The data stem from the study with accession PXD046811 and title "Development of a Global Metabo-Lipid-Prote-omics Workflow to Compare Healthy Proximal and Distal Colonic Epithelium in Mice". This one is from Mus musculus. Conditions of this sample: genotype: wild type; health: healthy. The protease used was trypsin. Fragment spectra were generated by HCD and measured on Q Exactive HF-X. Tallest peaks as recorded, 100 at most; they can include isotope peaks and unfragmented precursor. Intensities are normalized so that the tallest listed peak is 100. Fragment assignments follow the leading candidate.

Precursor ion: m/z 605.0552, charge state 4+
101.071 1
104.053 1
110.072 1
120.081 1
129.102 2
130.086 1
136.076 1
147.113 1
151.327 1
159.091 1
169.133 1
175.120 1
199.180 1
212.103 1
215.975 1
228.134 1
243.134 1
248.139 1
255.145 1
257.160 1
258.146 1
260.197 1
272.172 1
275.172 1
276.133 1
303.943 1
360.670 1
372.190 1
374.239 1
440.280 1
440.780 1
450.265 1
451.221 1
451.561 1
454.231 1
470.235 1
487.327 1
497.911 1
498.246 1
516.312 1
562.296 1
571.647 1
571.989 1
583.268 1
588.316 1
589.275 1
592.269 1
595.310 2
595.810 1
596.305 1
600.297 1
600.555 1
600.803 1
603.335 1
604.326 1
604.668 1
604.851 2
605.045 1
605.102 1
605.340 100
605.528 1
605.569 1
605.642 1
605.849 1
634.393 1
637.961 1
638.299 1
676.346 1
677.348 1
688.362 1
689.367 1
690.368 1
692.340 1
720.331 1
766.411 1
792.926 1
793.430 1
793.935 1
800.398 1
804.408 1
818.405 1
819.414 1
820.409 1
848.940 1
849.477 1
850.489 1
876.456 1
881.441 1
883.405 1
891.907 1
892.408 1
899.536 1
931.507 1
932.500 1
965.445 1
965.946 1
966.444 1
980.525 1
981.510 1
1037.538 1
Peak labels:
mz,ion
147.113,y1 +K
275.172,y2 +Q
374.239,y3 +V
487.327,y4 +I
634.393,y5 +F
849.477,y8 +GGT
980.525,y9 +M
1037.538,y10 +G
848.940,y16++
129.102,y1-H2O
130.086,y1-NH3
257.160,y2-H2O
258.146,y2-NH3
883.405,b17-H2O++
600.555,precursor-H2O++++
101.071,immonium Q
104.053,immonium M
110.072,immonium H
120.081,immonium F
136.076,immonium Y
600.803,precursor-H2O++++ iso1
Possible peptides:
#1 [Gln->pyro-Glu]-QTLEEHYGDKPVGMGGTFIVQK (prob. 0.90)
Modifications: cyclisation to pyroglutamate on the N-terminus; Elemental formula: C108H165N27O34S; Monoisotopic mass: 2416.1733 Da; Explained intensity: 7%; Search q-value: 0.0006; Neutral mass: 2416.192 Da; Order not shown by the fragments: Q1-H6, Y7-V12, G15-T17